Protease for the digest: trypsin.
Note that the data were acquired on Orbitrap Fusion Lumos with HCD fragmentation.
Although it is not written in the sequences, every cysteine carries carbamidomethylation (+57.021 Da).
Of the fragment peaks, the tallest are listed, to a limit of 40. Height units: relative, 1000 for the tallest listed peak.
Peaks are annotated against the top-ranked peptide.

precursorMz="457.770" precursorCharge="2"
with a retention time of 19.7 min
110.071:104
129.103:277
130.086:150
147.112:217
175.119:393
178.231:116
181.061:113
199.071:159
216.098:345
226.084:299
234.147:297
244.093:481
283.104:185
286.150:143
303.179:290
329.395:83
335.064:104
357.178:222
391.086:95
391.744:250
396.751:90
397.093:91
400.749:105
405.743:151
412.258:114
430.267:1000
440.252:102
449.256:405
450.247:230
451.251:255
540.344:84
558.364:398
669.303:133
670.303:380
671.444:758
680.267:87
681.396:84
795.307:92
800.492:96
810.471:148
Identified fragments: 147.112 y1, 234.147 y2, 430.267 y4, 558.364 y5, 671.444 y6, 800.492 y7, 400.749 y7^2, 244.093 b2, 357.178 b3, 681.396 b6, 129.103 y1-18, 130.086 y1-17, 412.258 y4-18, 391.744 y7-18^2, 226.084 b2-18, 216.098 a2, 449.256 prec-17^2
Putative IDs:
1. NELKPVSK	99%
Chemical formula: C40H71N11O13 | Calculated monoisotopic mass: 913.5233 Da | Explained intensity: 60% | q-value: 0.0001 | Measured neutral mass: 913.525 Da